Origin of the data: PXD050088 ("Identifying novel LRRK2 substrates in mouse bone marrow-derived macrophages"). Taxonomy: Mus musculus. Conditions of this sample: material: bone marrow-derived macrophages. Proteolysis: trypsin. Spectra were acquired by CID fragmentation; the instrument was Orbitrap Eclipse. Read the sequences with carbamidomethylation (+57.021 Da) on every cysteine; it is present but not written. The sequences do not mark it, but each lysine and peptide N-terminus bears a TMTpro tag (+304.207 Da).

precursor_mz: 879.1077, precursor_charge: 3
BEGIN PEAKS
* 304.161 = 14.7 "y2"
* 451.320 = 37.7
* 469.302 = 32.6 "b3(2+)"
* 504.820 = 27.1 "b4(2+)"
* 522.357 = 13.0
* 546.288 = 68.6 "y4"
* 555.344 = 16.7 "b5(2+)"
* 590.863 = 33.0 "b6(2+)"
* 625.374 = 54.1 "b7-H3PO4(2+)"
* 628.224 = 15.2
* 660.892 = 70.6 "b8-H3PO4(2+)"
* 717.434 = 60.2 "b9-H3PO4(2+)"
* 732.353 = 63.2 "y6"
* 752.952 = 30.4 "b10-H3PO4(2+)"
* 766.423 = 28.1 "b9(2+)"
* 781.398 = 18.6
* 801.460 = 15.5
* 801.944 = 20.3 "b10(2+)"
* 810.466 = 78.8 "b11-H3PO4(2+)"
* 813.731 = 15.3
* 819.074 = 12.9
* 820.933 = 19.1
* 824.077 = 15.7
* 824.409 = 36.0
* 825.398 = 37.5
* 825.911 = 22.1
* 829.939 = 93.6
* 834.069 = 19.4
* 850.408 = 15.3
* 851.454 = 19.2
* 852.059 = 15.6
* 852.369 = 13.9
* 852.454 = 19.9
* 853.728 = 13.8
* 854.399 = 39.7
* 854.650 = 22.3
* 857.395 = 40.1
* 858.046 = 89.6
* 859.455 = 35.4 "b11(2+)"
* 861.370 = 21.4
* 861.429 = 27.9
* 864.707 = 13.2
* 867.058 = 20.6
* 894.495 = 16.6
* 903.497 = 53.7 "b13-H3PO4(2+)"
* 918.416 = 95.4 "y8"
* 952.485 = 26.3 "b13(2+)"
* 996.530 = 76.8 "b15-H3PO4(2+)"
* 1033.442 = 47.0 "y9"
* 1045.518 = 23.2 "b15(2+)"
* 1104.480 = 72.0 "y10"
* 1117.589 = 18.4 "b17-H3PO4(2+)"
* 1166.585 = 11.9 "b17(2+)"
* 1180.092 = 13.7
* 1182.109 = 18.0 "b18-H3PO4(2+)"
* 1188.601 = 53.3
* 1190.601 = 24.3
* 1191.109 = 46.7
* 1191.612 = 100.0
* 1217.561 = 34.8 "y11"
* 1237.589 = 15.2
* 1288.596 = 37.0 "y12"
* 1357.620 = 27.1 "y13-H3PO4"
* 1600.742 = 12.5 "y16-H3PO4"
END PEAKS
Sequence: KAEATAS[Phospho]ALADADADLEER
Posterior probability: 0.99
Other possibilities: none
Calculated mass: 2634.3035 Da
Error: -0.8 ppm
Explained intensity: 54%
Backbone bonds with an ion: 12 of 18
Source protein: Charged multivesicular body protein 2a (Chmp2a, Q9DB34)
Protein positions: 197-215
Species: Mus musculus
Neutral mass: 2634.301 Da